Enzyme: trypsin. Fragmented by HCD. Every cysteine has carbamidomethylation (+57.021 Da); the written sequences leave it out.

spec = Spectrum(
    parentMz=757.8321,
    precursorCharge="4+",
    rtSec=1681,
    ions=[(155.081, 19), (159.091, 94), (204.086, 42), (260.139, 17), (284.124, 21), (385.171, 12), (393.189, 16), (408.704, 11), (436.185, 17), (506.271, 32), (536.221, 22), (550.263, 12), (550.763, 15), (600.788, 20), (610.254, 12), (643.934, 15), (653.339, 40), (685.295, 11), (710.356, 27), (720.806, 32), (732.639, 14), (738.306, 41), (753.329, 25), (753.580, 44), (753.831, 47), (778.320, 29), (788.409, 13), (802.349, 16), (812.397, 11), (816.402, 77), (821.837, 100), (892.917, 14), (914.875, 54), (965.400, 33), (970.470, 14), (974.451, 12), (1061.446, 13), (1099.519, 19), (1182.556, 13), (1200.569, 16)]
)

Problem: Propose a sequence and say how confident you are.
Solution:
#1 SPAHLFYPGETWSDAGNHCVTHQCEK, high

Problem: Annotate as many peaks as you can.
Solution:
y(3) 436.185
y(6) 802.349
y(8) 1061.446
y(11)^2 685.295
y(12)^2 720.806
y(13)^2 778.320
y(14)^2 821.837
y(15)^2 914.875
y(15)^3 610.254
y(16)^2 965.400
y(16)^3 643.934
y(19)^3 738.306
b(4) 393.189
b(5) 506.271
b(6) 653.339
b(7) 816.402
b(7)^2 408.704
b(9) 970.470
b(10) 1099.519
b(10)^2 550.263
b(11) 1200.569
b(11)^2 600.788
b(11)-H2O 1182.556
a(7) 788.409
prec-H2O^4 753.329
prec-NH3^4 753.580
PG internal 155.081
PGE internal 284.124
PGET internal 385.171
immonium W 159.091
b(10)^2 iso1 550.763
prec-NH3^4 iso1 753.831

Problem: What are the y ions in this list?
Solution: y3, y6, y8, y11, y12, y13, y14, y15, y16 and y19.

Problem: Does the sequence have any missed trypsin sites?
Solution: There are none.